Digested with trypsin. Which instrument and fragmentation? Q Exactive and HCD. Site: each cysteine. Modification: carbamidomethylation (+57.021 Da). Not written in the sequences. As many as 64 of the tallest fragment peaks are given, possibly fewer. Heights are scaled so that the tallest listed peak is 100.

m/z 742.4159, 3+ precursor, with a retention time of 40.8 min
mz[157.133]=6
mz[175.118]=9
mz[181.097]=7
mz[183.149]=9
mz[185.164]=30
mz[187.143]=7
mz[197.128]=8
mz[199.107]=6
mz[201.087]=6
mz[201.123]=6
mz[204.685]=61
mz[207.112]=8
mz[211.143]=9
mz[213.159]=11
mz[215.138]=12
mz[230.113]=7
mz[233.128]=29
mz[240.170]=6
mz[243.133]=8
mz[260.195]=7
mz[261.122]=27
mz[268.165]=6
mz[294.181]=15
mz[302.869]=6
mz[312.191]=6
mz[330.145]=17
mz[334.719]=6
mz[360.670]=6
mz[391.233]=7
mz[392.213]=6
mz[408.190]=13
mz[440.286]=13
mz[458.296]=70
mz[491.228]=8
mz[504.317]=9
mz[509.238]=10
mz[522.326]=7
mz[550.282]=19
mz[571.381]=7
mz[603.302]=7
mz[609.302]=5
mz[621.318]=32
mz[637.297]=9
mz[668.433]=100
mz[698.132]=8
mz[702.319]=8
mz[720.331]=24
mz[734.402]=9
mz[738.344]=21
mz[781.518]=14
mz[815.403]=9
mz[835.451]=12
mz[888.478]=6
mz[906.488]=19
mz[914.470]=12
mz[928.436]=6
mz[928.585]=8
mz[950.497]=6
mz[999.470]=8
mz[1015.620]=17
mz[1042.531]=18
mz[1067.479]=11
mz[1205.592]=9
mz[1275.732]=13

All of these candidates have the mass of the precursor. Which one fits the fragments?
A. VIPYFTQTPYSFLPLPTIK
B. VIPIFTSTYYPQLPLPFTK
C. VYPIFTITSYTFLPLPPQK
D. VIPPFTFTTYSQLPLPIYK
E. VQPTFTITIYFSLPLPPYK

A fits best.

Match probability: 0.99
Annotation: 185.16 (a2) | 213.16 (b2) | 260.20 (y2) | 294.18 (internal LPT-18) | 312.19 (internal LPT) | 334.72 (y6(2+)) | 408.19 (internal PYF) | 440.29 (y4-18) | 458.30 (y4) | 509.24 (internal PYFT) | 522.33 (internal PLPTI) | 571.38 (y5) | 637.30 (internal PYFTQ) | 668.43 (y6) | 738.34 (internal PYFTQT) | 781.52 (y7) | 928.59 (y8) | 950.50 (b8) | 1015.62 (y9) | 1275.73 (y11)